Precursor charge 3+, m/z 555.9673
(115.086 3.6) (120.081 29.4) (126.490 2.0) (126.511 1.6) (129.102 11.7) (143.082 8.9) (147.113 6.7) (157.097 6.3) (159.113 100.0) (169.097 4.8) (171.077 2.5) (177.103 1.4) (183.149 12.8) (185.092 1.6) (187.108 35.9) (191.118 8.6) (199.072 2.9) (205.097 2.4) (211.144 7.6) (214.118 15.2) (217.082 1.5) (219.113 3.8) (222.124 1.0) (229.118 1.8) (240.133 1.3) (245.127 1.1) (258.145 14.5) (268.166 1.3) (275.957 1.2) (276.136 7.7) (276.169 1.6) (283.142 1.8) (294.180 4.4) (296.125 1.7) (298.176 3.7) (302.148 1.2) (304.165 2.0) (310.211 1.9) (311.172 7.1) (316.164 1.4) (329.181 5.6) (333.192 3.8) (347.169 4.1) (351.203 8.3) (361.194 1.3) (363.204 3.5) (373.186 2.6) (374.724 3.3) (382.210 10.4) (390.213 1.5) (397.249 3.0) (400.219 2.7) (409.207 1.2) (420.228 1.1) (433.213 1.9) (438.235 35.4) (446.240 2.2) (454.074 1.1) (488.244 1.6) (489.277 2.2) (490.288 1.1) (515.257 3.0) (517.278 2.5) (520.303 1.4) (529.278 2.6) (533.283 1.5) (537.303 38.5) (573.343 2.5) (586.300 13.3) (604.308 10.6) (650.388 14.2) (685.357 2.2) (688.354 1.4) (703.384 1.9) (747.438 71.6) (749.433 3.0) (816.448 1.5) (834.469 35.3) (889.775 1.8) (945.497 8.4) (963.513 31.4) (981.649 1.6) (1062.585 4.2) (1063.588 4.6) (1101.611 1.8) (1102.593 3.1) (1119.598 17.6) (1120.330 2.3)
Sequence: SVAAAFGVESPIVSGFK
Estimated probability: 0.99
Modified residues: none
Chemical formula: C77H120N18O23
Theoretical neutral mass: 1664.8774 Da
Precursor mass error: +1.6 ppm
Backbone bonds with an ion: 15 of 16
Protein: 60S ribosomal protein L13 (SMACR_12601, A0A8S8ZXY5)
Position in protein: 150-166
Organism: Sordaria macrospora
Order not fixed by the main ion series: S1-V2
Ion assignments:
147.113 y1
294.180 y2
351.203 y3
438.235 y4
537.303 y5
650.388 y6
747.438 y7
834.469 y8
963.513 y9
1062.585 y10
1119.598 y11
187.108 b2
258.145 b3
329.181 b4
400.219 b5
604.308 b7
703.384 b8
129.102 y1-18
276.169 y2-18
333.192 y3-18
420.228 y4-18
945.497 y9-18
169.097 b2-18
240.133 b3-18
311.172 b4-18
382.210 b5-18
529.278 b6-18
586.300 b7-18
159.113 a2
115.086 internal AA-28
143.082 internal AA
157.097 internal GV
177.103 internal FG-28
183.149 internal PI-28
185.092 internal SP
191.118 internal AF-28
199.072 internal ES-18
205.097 internal FG
211.144 internal PI
214.118 internal AAA
217.082 internal ES
219.113 internal AF
229.118 internal VE
276.136 internal AFG
298.176 internal SPI
304.165 internal FGV
310.211 internal PIV
347.169 internal AAFG
120.081 immonium F
1063.588 y10+i

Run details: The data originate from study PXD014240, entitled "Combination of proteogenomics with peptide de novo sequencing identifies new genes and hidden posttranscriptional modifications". The sample originates from Sordaria macrospora. Conditions of this sample: strain: R19027 (wild type); genotype: wild type; genome: PRJNA391581; material: mycelium; time: 7 days; medium: BMM liquid medium; method: trypsin digestion, pH 8. Cleavage enzyme: trypsin.